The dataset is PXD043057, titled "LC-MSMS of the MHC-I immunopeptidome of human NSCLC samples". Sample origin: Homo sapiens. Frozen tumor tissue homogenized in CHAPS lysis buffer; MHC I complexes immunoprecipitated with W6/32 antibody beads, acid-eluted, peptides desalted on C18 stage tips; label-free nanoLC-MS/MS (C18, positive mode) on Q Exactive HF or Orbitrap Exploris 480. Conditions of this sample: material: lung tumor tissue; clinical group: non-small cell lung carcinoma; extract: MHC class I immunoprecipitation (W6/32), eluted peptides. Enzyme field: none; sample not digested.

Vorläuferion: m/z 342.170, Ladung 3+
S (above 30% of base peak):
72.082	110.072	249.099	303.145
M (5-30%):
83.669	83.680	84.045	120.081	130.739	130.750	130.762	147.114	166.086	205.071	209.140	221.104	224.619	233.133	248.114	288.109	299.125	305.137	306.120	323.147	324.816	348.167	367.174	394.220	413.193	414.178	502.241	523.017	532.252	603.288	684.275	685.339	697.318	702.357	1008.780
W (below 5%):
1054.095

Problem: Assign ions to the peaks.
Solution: 166.086 [y1+]; 303.145 [y2+]; 532.252 [y4+]; 603.288 [y5+]; 702.357 [y6+]; 323.147 [b3+]; 413.193 [y3-H2O+]; 414.178 [y3-NH3+]; 305.137 [b3-H2O+]; 306.120 [b3-NH3+]; 367.174 [internal-TQH]; 72.082 [imm V]; 84.045 [imm Q-NH3]; 110.072 [imm H]; 120.081 [imm F]

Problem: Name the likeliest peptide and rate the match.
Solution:
1. GQHVATQHF: 99%